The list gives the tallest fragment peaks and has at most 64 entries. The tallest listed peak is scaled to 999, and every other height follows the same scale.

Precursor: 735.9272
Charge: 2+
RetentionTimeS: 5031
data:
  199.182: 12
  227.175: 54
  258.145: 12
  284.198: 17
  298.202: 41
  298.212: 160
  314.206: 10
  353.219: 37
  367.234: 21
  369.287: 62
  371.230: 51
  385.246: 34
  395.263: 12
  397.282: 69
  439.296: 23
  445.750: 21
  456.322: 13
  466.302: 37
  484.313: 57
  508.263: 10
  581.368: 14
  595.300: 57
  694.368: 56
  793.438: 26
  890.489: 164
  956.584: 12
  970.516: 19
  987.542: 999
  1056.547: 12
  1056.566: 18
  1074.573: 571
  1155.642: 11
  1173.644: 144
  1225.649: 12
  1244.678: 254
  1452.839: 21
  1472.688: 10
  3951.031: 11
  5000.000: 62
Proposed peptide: ILAVSPPVVSWFR (prob. 0.50); IIAVSPPVVSWFR (prob. 0.50)
Peak identities (top candidate):
y8	987.542
y9	1074.573
y11	1244.678
y7	890.489
b3	298.212
y10	1173.644
b4	397.282
a4	369.287
b5	484.313
y4	595.300
y5	694.368
b2	227.175
LAVS internal	371.230
b5-H2O	466.302
y6	793.438
y7++	445.750
y8-NH3	970.516
y9-H2O	1056.566
LAV internal	284.198
b6	581.368
a5	456.322
AVS internal	258.145
a2	199.182
y10-H2O	1155.642
y3	508.263

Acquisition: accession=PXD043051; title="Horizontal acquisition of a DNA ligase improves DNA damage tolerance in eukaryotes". The biological material was derived from Adineta vaga. The sample: material: whole animal soluble protein extract. Proteolysis was carried out with trypsin. The measurements were made on timsTOF Pro.